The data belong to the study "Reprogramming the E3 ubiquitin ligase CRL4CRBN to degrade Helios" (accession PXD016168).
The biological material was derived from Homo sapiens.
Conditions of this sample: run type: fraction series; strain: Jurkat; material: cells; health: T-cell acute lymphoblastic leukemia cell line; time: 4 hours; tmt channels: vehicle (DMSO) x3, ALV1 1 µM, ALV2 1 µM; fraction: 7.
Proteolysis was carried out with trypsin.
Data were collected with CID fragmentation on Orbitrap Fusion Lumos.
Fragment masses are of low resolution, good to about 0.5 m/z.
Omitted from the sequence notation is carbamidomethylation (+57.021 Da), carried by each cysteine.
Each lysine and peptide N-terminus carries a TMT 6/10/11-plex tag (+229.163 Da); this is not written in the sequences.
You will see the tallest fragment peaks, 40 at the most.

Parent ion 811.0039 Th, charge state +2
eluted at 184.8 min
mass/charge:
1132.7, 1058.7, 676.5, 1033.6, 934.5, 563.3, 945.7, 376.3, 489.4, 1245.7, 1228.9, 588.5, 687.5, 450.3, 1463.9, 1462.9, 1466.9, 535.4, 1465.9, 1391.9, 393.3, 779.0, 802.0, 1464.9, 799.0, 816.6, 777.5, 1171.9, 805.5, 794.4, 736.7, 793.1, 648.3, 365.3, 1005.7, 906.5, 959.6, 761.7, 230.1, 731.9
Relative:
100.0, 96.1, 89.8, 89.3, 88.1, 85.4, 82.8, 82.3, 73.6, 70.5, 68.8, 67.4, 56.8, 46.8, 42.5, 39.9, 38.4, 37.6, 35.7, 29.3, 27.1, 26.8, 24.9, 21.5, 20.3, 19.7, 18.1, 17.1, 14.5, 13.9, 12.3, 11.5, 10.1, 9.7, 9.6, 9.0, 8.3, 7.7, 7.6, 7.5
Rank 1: YGIIEEVVIK, almost certain, 99%
Mods: only the fixed ones
Calculated monoisotopic mass: 1619.9904 Da
Precursor mass error: +1.8 ppm
Observed mass: 1619.993 Da
Order not fixed by the main ion series: none
Matched peaks: 365.3 [a1], 376.3 [y1], 393.3 [b1], 450.3 [b2], 489.4 [y2], 535.4 [a3], 563.3 [b3], 588.5 [y3], 648.3 [a4], 676.5 [b4], 687.5 [y4], 777.5 [a5], 802.0 [prec-18^2], 805.5 [b5], 816.6 [y5], 906.5 [a6], 934.5 [b6], 945.7 [y6], 1033.6 [b7], 1058.7 [y7], 1132.7 [b8], 1171.9 [y8], 1228.9 [y9], 1245.7 [b9]